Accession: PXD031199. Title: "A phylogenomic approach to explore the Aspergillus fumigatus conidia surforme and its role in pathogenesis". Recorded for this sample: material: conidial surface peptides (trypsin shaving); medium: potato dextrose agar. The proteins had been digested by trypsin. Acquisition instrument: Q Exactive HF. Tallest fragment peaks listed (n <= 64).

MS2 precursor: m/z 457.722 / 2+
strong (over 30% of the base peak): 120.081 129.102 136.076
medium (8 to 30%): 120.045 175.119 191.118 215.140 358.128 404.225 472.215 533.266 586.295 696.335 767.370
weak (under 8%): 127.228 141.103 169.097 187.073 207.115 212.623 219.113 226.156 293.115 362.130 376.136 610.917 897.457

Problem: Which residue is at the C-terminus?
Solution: R, arginine.

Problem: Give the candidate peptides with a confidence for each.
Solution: FAYESAAR (99%)

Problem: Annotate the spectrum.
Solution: 120.08 [imm F]; 136.08 [imm Y]; 404.23 [y4]; 191.12 [a2]; 696.34 [y6]; 175.12 [y1]; 533.27 [y5]; 767.37 [y7]; 219.11 [b2]; 293.12 [YE internal]

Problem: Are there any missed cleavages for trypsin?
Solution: Zero missed sites.

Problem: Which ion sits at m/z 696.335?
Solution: Ion: y6. m/z: 696.335. Corresponds to the last 6 residues (YESAAR), charge 1+.